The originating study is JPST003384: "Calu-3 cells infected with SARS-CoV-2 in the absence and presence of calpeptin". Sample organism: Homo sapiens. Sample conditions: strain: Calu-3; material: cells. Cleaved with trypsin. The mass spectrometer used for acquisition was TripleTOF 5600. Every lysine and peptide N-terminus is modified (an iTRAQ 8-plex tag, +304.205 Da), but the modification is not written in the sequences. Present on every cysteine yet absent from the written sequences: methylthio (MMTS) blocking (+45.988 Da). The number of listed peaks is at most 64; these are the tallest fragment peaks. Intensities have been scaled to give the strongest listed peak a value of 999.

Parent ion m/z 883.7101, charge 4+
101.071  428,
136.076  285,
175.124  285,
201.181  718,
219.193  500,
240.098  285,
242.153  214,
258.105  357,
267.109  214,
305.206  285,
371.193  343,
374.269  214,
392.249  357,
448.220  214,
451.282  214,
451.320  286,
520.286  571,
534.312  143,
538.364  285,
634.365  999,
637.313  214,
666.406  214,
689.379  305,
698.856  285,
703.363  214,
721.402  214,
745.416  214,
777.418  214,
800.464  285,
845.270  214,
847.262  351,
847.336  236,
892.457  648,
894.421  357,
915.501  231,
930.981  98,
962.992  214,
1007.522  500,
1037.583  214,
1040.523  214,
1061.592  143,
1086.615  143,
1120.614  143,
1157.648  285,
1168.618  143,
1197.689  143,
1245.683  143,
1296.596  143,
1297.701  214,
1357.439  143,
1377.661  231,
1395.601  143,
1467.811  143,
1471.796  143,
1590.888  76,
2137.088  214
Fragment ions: {"immonium Q": 101.071, "immonium Y": 136.076, "int. QEL": 371.193, "b1": 392.249, "b3": 634.365, "b4": 721.402, "y6": 800.464, "b6": 892.457, "y7": 915.501, "y16-CH4SO^2+": 930.981, "y16^2+": 962.992, "b10-H2O": 1377.661, "y12-NH3": 1471.796, "y18": 2137.088}
Peptide call: SELSGNFEQVIVGM(ox)MTPTVLYDVQELRR
Chance of being right: 0.50
Competing matches: SELSGNFEQVIVGMM(ox)TPTVLYDVQELRR, probability 0.40
These differ only in where the modification sits.